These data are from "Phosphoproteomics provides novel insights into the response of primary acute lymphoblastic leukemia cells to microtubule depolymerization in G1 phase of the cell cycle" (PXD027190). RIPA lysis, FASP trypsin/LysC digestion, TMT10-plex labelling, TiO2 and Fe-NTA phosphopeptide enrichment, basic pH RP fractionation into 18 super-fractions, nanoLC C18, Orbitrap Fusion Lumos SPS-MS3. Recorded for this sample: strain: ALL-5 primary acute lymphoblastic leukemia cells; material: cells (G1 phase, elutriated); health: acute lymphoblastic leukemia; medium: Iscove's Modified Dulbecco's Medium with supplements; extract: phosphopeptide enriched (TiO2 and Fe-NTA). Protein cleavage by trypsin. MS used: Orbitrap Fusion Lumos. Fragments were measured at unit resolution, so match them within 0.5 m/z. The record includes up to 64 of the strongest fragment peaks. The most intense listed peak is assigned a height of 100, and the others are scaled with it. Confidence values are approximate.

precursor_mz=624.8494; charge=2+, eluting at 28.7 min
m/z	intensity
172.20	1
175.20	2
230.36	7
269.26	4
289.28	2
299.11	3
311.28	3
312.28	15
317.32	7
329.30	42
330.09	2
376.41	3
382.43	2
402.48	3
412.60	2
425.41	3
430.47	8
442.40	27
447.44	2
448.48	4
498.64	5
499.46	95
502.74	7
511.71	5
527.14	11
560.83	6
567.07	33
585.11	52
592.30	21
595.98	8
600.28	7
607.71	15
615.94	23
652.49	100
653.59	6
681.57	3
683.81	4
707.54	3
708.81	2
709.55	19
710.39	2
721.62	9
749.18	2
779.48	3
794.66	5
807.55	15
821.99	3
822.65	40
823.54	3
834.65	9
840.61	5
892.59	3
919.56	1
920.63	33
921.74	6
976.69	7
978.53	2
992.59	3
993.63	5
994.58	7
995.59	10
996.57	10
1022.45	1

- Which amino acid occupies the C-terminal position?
  The residue is arginine (R).

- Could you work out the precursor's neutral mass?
  Take the m/z, subtract 1.00728, multiply what remains by 2, and you get 1247.684 Da.

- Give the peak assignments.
  175.20 (y1+ +R) | 329.30 (y3+ +PG) | 442.40 (y4+ +I) | 807.55 (b7+) | 920.63 (b8+ +I) | 311.28 (y3-H2O+) | 312.28 (y3-NH3+) | 425.41 (y4-NH3+) | 892.59 (a8+) | 499.46 (y5+ or b3+) | 615.94 (precursor-H2O++) | 921.74 (b8+ isotope)

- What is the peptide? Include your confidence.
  {"(tmt)-GDPGPPGIPGR": "85%"}

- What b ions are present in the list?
  b7 and b8.